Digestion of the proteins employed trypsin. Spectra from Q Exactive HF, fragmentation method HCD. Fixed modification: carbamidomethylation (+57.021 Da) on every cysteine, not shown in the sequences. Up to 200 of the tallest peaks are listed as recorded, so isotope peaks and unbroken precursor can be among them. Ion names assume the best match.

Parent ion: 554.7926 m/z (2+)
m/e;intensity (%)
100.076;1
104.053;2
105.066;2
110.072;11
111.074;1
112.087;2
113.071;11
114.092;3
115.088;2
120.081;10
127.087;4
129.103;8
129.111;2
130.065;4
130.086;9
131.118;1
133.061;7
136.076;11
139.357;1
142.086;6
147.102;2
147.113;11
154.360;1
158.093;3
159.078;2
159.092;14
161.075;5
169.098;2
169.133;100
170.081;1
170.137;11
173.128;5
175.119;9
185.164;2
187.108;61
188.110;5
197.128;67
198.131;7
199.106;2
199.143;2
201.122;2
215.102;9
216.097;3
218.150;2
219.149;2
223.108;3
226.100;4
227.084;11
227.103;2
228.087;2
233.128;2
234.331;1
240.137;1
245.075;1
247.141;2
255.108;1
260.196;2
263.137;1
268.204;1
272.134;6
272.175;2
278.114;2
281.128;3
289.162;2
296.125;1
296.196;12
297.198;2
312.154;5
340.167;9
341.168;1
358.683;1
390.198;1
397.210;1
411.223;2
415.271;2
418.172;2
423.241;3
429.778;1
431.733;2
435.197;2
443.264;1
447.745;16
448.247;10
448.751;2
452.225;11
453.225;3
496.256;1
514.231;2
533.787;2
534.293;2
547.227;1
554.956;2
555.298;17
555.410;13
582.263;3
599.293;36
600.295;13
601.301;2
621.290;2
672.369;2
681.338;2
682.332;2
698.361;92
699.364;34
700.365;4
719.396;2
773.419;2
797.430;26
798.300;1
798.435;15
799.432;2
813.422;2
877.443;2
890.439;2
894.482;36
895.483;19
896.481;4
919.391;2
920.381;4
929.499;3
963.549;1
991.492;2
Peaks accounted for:
Imm-R-NH3: 112.087
Imm-F: 120.081
Imm-Y: 136.076
y1-NH3: 158.093
int VP-CO: 169.133
int VP-CO iso1: 170.137
y1: 175.119
a2: 187.108
a2 iso1: 188.110
int VP: 197.128
int VP iso1: 198.131
int VV: 199.143
b2: 215.102
y2-NH3: 272.134
int YN: 278.114
y2: 289.162
int VPV: 296.196
int VPV iso1: 297.198
b3: 312.154
b4: 411.223
y3-NH3: 435.197
int PVVF: 443.264
y7^2: 447.745
y7^2 iso1: 448.247
y7^2 iso2: 448.751
y3: 452.225
y3 iso1: 453.225
y4-NH3: 582.263
y4: 599.293
y4 iso1: 600.295
y4 iso2: 601.301
y5-NH3: 681.338
y5: 698.361
y5 iso1: 699.364
y5 iso2: 700.365
y6: 797.430
y6 iso1: 798.435
y6 iso2: 799.432
y7: 894.482
y7 iso1: 895.483
y7 iso2: 896.481
ID: DVPVVFYNR
P(correct): 99%
Chemical formula: C52H77N13O14
Monoisotopic mass: 1107.5713 Da
Precursor error: -0.6 ppm
Explained intensity: 71%
Observed mass: 1107.571 Da
Stretches of unproven order: D1-V2